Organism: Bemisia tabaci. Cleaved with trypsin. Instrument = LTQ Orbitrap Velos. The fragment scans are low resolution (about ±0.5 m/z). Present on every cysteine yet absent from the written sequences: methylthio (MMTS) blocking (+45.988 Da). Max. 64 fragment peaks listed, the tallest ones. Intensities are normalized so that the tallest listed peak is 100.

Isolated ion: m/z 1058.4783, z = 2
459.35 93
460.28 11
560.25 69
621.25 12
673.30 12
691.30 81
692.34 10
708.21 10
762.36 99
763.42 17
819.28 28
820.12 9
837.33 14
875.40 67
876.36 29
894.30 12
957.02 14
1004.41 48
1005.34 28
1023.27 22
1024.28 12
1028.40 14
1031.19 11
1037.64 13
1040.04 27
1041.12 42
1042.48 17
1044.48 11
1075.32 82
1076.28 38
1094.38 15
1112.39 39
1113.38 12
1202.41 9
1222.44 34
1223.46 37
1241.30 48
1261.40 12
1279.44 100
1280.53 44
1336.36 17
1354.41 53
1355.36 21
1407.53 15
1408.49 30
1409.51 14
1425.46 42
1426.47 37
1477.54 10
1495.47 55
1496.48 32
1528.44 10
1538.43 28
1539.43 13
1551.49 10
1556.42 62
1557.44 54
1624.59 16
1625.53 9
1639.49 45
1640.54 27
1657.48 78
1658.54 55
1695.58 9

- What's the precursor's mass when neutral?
  It is 2114.942 Da, since (m/z − 1.00728) × 2 gives that value.

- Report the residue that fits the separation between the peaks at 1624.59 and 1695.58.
  The gap amounts to 70.99; the matching residue is alanine (A) at residue mass 71.04.

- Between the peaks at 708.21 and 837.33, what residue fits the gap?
  The residue mass of glutamate (E) is 129.04, which matches the gap of 129.12.

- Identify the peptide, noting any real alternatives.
  #1 AGYEAESEGFAELAMTPQSK, confident

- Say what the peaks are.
  y4+ (459.35), y4+ iso1 (460.28), y5+ (560.25), b6+ (621.25), y6+ (691.30), y6+ iso1 (692.34), b7+ (708.21), y7+ (762.36), y7+ iso1 (763.42), b8-H2O+ (819.28), b8-H2O+ iso1 (820.12), b8+ (837.33), y8+ (875.40), y8+ iso1 (876.36), b9+ (894.30), y9+ (1004.41), y9+ iso1 (1005.34), b10-H2O+ (1023.27), b10-H2O+ iso1 (1024.28), b10+ (1041.12), y10+ (1075.32), y10+ iso1 (1076.28), b11-H2O+ (1094.38), b11+ (1112.39), b11+ iso1 (1113.38), y11+ (1222.44), b12+ (1241.30), y12-H2O+ (1261.40), y12+ (1279.44), y12+ iso1 (1280.53), b13-H2O+ (1336.36), b13+ (1354.41), b13+ iso1 (1355.36), b14-H2O+ (1407.53), y13+ (1408.49), y13+ iso1 (1409.51), b14+ (1425.46), b14+ iso1 (1426.47), y14-H2O+ (1477.54), y14+ (1495.47), y14+ iso1 (1496.48), b15-H2O+ (1538.43), b15-H2O+ iso1 (1539.43), b15+ (1556.42), b15+ iso1 (1557.44), y15+ (1624.59), y15+ iso1 (1625.53), b16-H2O+ (1639.49), b16-H2O+ iso1 (1640.54), b16+ (1657.48), b16+ iso1 (1658.54), y16+ (1695.58)

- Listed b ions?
  b6, b7, b8, b9, b10, b11, b12, b13, b14, b15 and b16.

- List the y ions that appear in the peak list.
  y4, y5, y6, y7, y8, y9, y10, y11, y12, y13, y14, y15 and y16.